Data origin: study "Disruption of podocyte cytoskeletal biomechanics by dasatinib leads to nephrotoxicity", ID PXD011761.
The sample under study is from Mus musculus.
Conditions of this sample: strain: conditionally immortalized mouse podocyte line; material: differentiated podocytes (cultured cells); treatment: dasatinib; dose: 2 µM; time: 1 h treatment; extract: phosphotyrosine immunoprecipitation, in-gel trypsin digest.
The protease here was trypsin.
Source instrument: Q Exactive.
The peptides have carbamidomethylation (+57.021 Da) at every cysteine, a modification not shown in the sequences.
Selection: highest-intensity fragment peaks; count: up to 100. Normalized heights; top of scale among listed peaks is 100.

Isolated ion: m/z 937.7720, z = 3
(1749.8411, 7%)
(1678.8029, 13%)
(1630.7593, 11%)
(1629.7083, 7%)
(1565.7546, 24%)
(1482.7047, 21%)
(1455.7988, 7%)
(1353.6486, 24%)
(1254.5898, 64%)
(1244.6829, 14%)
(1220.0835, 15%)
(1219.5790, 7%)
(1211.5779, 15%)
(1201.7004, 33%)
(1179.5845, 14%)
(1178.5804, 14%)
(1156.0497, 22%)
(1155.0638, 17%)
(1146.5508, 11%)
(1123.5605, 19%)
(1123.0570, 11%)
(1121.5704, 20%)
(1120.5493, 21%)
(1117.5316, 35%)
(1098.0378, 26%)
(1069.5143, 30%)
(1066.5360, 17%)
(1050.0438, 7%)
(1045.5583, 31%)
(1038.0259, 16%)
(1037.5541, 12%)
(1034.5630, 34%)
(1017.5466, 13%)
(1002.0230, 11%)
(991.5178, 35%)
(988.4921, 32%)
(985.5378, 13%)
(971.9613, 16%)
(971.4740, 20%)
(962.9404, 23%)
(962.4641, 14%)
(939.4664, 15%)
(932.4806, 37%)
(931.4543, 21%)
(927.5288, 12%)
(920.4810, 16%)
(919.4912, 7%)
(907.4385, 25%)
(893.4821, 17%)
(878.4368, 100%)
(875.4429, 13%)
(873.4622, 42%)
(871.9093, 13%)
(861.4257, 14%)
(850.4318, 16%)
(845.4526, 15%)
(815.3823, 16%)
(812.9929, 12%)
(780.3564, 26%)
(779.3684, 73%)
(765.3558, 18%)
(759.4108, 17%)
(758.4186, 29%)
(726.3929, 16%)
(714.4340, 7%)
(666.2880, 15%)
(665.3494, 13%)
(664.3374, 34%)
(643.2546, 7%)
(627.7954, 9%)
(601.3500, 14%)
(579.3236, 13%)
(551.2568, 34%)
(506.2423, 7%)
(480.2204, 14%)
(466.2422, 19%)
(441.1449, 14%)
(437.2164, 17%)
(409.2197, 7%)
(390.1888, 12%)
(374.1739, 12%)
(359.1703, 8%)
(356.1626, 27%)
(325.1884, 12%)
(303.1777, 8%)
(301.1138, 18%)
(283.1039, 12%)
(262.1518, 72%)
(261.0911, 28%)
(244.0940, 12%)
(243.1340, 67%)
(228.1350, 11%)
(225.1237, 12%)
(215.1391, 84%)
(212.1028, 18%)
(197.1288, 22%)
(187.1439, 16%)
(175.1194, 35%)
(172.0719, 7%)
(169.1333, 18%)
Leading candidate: ELMENGPVQALM(+15.99)EVHEDFFLYQR
P(correct): 0.99
Modified residues: oxidation on M12
Chemical formula: C125H187N31O39S2
Theoretical neutral mass: 2810.3044 Da
Precursor error: -3.6 ppm
Backbone bonds with an ion: 19 of 22
Protein match: Tubulointerstitial nephritis antigen-like (Tinagl1, Q99JR5)
Residues: 355-377
Organism: Mus musculus
Precursor neutral mass: 2810.294 Da
Assignments: 175.12: y1; 215.14: a2; 225.12: b2-H2O; 243.13: b2; 283.10: int ENG-H2O; 301.11: int ENG; 303.18: y2; 325.19: int PVQ; 356.16: b3-H2O; 374.17: b3; 466.24: y3; 579.32: y4; 627.80: y9++; 726.39: y5; 815.38: y12++; 871.91: y13++; 873.46: y6; 907.44: y14++; 939.47: y15-CH4SO++; 962.46: y15-H2O++; 962.94: y15-NH3++; 971.47: y15++; 988.49: y7; 1069.51: b10; 1098.04: y18++; 1117.53: y8; 1123.06: y19-CH4SO++; 1123.56: y19-CH4SO++ iso1; 1146.55: y19-NH3++; 1155.06: y19++; 1219.58: y20++; 1220.08: y20++ iso1; 1254.59: y9; 1353.65: y10; 1482.70: y11